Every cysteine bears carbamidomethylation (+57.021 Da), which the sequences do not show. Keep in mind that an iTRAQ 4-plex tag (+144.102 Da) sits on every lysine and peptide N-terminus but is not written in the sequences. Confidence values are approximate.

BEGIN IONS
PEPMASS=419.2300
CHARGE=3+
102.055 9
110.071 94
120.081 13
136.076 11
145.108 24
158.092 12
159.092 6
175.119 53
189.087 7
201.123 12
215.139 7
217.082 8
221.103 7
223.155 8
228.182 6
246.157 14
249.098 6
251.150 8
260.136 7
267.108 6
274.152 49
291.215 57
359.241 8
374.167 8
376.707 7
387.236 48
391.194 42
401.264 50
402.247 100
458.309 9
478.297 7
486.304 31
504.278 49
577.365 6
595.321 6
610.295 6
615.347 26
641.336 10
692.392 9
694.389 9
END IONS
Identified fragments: 175.119 = y1 +R, 391.194 = y3 +SE, 504.278 = y4 +L, 641.336 = y5 +H, 274.152 = b1 +E, 387.236 = b2 +I, 486.304 = b3 +V, 615.347 = b4 +E, 376.707 = b5++ +H, 158.092 = y1-NH3, 374.167 = y3-NH3, 246.157 = a1, 359.241 = a2, 458.309 = a3, 189.087 = SE-CO internal, 201.123 = LS internal, 217.082 = SE internal, 223.155 = HL-CO internal, 249.098 = EH-H2O internal, 251.150 = HL internal, 267.108 = EH internal, 102.055 = immonium E, 110.071 = immonium H, 145.108 = intact tag
Hits:
1. EIVEHLSER	0.99
Modified residues: only the fixed ones; Precursor mass error: -0.7 ppm; Intensity explained: 64%; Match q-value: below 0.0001; Stretches of unproven order: S7-E8

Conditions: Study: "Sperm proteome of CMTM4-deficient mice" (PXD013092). Biological source: Mus musculus. Recorded for this sample: material: sperm; itraq mix: Cmtm4 knockout and wild type. Peptides were generated by digestion with trypsin. Instrument: Q Exactive.